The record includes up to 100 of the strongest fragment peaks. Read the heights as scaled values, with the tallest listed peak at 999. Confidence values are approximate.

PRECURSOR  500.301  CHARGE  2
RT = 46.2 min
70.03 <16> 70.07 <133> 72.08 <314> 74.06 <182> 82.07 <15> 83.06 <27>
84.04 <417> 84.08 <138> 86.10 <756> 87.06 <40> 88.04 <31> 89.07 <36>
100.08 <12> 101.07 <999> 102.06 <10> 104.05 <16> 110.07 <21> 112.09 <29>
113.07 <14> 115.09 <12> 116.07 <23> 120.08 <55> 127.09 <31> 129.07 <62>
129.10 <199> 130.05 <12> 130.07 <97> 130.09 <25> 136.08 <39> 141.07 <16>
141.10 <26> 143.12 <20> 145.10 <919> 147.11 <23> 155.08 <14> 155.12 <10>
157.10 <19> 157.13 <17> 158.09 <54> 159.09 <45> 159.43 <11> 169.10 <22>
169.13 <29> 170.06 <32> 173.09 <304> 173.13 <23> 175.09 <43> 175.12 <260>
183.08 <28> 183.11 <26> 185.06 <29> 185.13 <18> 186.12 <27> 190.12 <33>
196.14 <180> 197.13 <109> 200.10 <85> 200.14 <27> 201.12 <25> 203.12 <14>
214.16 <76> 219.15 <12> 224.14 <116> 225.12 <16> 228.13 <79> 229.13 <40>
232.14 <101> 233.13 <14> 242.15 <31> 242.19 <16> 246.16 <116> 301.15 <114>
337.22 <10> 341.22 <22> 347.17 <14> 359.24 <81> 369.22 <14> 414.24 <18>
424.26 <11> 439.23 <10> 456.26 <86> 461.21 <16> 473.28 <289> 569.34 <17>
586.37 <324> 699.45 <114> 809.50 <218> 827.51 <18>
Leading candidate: TAQLINLAR
Match confidence: 0.99
Close rivals: nothing close
Formula: C43H78N14O13 | Species: Priestia megaterium | Observed mass: 998.587 Da | Order taken from the database: T1-A2
Assigned peaks:
ion	m/z
a1	74.06
imm Q-NH3	84.04
imm L/I	86.10
imm N	87.06
imm Q	101.07
imm R-NH3	112.09
a2	145.10
b2-H2O	155.08
LA-CO internal	157.13
y1-NH3	158.09
b2	173.09
y1	175.12
LA internal	185.13
AQ internal	200.10
IN-CO internal	200.14
QL-CO internal	214.16
IN internal	228.13
y2-NH3	229.13
QL internal	242.15
y2	246.16
b3	301.15
LIN internal	341.22
y3	359.24
b4	414.24
y4-NH3	456.26
y4	473.28
y5-NH3	569.34
y5	586.37
y6	699.45
y7	827.51

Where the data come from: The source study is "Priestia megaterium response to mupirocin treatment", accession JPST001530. The sample analysed here came from Priestia megaterium NBRC 15308 = ATCC 14581. Proteomic analysis of Priestia megaterium cells on a Q Exactive mass spectrometer. Recorded for this sample: strain: NBRC 15308 (ATCC 14581). Digestion enzyme: trypsin. Which instrument? Q Exactive.